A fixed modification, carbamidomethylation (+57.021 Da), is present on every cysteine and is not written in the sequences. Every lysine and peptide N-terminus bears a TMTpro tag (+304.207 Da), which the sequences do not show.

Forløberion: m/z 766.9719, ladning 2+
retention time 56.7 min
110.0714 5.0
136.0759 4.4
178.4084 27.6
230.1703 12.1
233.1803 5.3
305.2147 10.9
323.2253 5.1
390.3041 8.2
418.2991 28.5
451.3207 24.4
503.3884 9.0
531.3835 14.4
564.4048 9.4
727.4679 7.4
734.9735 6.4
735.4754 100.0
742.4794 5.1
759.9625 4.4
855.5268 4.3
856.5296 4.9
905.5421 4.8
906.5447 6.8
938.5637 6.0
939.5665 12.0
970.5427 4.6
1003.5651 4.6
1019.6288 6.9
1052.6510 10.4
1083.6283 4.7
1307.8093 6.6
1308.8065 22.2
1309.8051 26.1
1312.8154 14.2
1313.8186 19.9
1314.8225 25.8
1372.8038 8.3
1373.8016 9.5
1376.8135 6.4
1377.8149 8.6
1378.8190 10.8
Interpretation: LIM(+15.99)QYLK
P(correct): 99%
Modified residues: oxidation on M3
Chemical formula: C59[13C]14H123N11[15N]4O17S
Calculated mass: 1531.9293 Da
Explained intensity: 28%
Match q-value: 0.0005
Source protein: WD40 repeat-containing protein SMU1 (SMU1, Q2TAY7)
Taxon: Homo sapiens
Order not fixed by the main ion series: none
Peaks accounted for:
y1 +K 451.3207
y2 +L 564.4048
y3 +Y 727.4679
y4 +Q 855.5268
b1 +L 418.2991
b2 +I 531.3835
y5-CH4SO 938.5637
b4-CH4SO 742.4794
b5-CH4SO 905.5421
a1 390.3041
a2 503.3884
parent-CH4SO²⁺ 734.9735
Y immonium 136.0759
tag ion 305.2147

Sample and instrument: The biological material was derived from Homo sapiens. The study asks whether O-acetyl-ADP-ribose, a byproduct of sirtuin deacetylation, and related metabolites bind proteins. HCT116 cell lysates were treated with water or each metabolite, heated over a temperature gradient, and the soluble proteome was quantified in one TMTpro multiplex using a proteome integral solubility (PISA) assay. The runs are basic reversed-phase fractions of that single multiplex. Recorded for this sample: strain: HCT116; material: cell lysate; extract: soluble fraction after 48-58 °C heat gradient; multiplexed treatments: water control, O-acetyl-ADP-ribose, ADP-ribose, nicotinamide, NAD, AMP (1 mM each). Enzymatic digestion was performed using trypsin. Spectra from Orbitrap Fusion Lumos, fragmentation method HCD.